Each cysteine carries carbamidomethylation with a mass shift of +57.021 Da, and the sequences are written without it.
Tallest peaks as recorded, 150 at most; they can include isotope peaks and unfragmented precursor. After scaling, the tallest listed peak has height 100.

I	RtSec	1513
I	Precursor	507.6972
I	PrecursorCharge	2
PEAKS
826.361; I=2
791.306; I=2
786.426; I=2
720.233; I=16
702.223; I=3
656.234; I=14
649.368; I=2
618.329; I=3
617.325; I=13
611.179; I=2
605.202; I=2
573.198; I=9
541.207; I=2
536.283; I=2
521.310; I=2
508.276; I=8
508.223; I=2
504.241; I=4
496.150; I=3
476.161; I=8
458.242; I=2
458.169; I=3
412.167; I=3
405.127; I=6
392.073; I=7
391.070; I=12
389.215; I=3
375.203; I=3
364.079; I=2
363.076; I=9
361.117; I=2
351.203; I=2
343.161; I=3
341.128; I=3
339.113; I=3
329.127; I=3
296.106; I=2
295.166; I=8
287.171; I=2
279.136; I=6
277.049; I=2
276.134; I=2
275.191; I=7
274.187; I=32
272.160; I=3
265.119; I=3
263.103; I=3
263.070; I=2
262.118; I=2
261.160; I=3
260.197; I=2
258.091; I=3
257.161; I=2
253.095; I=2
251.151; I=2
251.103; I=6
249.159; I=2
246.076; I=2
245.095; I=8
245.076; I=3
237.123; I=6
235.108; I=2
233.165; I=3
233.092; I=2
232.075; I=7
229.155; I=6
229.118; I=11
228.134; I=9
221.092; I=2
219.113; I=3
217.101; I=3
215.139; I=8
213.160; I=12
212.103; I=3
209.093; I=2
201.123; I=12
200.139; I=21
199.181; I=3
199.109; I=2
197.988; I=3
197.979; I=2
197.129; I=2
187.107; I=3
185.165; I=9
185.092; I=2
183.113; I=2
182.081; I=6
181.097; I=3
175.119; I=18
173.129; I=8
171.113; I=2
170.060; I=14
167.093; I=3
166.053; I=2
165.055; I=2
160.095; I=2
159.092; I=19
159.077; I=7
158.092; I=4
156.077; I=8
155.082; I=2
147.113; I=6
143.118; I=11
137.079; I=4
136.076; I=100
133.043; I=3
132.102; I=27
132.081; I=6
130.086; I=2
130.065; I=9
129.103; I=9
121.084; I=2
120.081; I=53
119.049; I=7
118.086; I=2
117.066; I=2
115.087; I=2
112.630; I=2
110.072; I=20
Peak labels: 136.076 (Imm-Y); 132.102 (y1); 720.233 (b6); 656.234 (b6-CH4SO); 573.198 (int(PCAED)); 476.161 (b4); 295.166 (y2); 245.095 (b2); 405.127 (b3); 137.079 (Imm-Y isotope); 181.097 (b2-CH4SO); 412.167 (b4-CH4SO); 702.223 (b6-H2O); 341.128 (b3-CH4SO); 329.127 (int(PCA)); 458.169 (int(PCAE)); 133.043 (Imm-C(cam)); 217.101 (a2); 361.117 (int(CAE)); 605.202 (b5); 541.207 (b5-CH4SO)
Likeliest peptide: M[Oxidation]PCAEDYL
Conf.: 0.70
Close rivals: none found
Neutral mass: 1013.380 Da

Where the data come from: Source species: Homo sapiens. The sample: material: sputum. The peptides come from proteins digested with trypsin. Data acquired on Q Exactive HF.